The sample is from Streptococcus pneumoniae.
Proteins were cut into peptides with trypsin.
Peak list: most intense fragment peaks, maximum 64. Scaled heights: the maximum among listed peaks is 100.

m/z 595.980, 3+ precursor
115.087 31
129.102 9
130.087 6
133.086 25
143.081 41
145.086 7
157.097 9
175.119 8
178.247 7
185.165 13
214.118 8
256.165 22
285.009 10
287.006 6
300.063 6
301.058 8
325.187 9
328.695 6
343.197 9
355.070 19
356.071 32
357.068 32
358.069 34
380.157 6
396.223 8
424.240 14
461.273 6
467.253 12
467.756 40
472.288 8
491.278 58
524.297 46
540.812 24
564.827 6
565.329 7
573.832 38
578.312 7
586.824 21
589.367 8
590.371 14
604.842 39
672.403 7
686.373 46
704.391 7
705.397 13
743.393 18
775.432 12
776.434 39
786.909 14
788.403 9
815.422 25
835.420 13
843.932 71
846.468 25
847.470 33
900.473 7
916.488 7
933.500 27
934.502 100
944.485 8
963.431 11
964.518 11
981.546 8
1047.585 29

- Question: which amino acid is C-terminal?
  R, that is, arginine.

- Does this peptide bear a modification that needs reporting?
  Modifications to report: none.

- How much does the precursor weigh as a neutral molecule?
  It comes to 1784.918 Da, via (m/z − 1.00728) × 3.

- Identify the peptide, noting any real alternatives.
    VGGSNYQVPVEVRPER (99%)

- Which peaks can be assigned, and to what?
  129.102 is a2 | 157.097 is b2 | 175.119 is y1 | 214.118 is b3 | 325.187 is int(QVP) | 328.695 is y5++ | 491.278 is y8++ | 540.812 is y9++ | 604.842 is y10++ | 686.373 is y11++ | 743.393 is y12++ | 786.909 is y13++ | 815.422 is y14++ | 835.420 is y15-NH3++ | 843.932 is y15++ | 964.518 is y8-NH3 | 981.546 is y8

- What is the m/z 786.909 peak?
  The peak at m/z 786.909 comes from y13++, that is, the last 13 residues (SNYQVPVEVRPER), charge 2+.

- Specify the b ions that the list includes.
  b2 and b3.